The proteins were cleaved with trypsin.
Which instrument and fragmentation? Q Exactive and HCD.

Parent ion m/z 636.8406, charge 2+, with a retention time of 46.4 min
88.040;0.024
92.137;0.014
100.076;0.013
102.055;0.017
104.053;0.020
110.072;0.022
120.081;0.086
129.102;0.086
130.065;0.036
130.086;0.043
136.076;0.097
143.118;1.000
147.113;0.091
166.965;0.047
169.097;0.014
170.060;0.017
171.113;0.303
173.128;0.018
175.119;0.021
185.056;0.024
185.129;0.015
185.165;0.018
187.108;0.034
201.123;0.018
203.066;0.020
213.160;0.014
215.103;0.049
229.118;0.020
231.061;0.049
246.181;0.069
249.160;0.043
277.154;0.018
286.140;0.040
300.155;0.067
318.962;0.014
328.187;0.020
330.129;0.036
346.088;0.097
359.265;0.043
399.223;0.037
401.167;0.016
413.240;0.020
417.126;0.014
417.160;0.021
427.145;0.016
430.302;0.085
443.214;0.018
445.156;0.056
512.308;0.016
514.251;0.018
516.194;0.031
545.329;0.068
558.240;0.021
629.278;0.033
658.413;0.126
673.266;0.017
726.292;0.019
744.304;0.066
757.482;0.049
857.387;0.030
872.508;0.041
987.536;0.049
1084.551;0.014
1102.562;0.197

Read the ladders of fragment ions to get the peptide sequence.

Precursor (2+) at m/z 636.8406: neutral mass 1271.667 Da.

Starting from water plus a proton (19.018), the y series reads from the C-terminus:
y1 147.113: +128.095 = K
y2 246.181: +99.068 = V
y3 359.265: +113.084 = L/I
y4 430.302: +71.037 = A
y5 545.329: +115.027 = D
y6 658.413: +113.084 = L/I
y7 757.482: +99.069 = V
y8 872.508: +115.026 = D
y9 987.536: +115.028 = D
y10 1102.562: +115.026 = D
Whole peptide (MH+) minus the last y ion: 170.11 = a gap that could be A + V, or G + L/I

The b series goes from the N-terminus, and its starting value is a proton (1.007):
b2 171.113: +170.106 = a gap that could be A + V, or G + L/I
b3 286.140: +115.027 = D
b4 401.167: +115.027 = D
b5 516.194: +115.027 = D

That gives (170.106 Da)DDDVLDALVK; these steps do not settle the rest. L is written for L/I.

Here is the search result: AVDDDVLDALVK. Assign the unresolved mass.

170.106: AV, 170.106 by calculation
Whole peptide: calculated 1271.661 Da, measured 1271.667.

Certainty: 0.99
Explained peaks:
a2	143.118
b2	171.113
y10	1102.562
y6	658.413
int. DDD	346.088
y1	147.113
y1-H2O	129.102
y4	430.302
y2	246.181
y5	545.329
int. LDA	300.155
int. VDDD	445.156
int. DD	231.061
y9	987.536
y7	757.482
int. VD	215.103
y3	359.265
y1-NH3	130.086
y8	872.508
b3	286.140
int. VLDA	399.223
int. VDD	330.129
int. VD-CO	187.108
b5	516.194
imm(D)	88.040
int. DD-CO	203.066
int. LD	229.118
int. LDAL	413.240
int. DVL	328.187
int. DDVL	443.214
int. VL-CO	185.165
int. LD-CO	201.123
b4	401.167
int. AL	185.129
int. VL	213.160
y10-H2O	1084.551